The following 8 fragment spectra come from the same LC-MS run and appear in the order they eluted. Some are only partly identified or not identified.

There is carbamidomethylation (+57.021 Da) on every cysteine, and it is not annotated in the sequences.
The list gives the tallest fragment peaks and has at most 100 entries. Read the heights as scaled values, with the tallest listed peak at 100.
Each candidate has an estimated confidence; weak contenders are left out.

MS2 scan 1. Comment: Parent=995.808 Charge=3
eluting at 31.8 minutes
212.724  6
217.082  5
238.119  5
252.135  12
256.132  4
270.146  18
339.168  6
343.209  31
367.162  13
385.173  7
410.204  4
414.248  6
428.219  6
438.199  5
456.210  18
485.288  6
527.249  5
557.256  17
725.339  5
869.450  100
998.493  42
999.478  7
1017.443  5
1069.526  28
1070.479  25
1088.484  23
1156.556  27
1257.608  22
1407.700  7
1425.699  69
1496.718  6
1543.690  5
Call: not identified

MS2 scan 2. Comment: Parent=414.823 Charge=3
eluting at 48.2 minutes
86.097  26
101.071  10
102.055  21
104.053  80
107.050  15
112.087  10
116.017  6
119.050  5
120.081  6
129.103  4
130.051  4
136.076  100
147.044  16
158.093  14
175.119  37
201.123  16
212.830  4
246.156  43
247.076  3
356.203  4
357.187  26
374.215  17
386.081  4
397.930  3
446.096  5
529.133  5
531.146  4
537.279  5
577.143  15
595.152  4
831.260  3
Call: none found

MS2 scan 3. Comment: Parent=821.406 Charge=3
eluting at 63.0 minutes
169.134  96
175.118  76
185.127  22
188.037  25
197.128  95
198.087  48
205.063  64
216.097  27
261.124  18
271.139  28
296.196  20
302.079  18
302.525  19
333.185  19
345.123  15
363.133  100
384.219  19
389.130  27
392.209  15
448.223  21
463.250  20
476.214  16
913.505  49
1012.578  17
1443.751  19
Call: no reliable match

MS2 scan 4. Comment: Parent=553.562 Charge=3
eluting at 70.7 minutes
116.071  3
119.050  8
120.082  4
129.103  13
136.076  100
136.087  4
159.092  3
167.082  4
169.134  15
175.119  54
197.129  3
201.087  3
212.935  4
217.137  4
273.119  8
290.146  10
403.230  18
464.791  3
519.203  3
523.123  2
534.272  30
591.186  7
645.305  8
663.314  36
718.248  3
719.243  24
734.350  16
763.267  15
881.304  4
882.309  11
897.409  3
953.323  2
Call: not identified

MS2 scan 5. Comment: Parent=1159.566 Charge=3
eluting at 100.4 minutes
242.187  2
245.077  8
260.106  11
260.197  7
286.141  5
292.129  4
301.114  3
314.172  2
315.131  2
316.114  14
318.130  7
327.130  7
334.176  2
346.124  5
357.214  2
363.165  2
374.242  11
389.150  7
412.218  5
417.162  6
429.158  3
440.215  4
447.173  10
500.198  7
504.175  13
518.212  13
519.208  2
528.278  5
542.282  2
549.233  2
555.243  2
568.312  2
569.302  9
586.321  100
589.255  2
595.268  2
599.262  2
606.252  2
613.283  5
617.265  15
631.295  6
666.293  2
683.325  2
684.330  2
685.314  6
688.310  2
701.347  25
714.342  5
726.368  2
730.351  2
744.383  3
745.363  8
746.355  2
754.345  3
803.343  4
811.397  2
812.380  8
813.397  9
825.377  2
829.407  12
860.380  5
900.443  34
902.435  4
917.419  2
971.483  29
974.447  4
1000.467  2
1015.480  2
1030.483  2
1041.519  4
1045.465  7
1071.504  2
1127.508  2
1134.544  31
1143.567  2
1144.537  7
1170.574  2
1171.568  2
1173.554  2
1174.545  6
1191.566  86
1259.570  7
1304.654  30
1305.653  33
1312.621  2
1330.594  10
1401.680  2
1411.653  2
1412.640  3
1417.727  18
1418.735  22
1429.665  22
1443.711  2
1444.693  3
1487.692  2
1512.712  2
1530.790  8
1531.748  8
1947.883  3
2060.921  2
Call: not identified

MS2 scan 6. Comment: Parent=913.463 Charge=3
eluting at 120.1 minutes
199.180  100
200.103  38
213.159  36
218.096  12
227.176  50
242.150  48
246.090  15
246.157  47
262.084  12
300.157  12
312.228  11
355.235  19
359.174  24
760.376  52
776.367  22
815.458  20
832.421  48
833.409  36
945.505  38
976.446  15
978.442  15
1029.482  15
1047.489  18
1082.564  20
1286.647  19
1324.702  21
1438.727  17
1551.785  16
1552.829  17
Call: unassigned

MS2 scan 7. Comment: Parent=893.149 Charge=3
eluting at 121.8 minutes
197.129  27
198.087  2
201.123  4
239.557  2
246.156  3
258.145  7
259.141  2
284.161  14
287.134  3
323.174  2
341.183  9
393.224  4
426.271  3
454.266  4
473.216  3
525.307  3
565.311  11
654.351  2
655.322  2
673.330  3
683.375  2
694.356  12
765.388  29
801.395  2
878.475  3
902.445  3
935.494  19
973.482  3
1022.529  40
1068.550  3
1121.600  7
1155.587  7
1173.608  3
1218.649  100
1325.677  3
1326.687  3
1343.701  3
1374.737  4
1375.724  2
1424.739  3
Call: unidentified

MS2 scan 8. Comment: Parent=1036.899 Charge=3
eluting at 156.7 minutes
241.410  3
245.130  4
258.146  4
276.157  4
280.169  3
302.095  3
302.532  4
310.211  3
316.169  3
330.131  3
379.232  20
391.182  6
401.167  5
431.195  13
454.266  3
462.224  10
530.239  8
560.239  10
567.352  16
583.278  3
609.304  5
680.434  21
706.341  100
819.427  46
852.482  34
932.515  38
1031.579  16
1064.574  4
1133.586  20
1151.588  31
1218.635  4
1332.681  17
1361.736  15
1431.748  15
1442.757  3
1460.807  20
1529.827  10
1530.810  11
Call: no confident match

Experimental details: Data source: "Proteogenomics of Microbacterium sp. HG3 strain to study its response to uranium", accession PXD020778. The specimen is from Microbacterium sp. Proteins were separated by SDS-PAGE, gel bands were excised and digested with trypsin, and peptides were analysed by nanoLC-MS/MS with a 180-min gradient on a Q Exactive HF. Conditions of this sample: strain: HG3. Digestion: trypsin. Spectra from Q Exactive HF.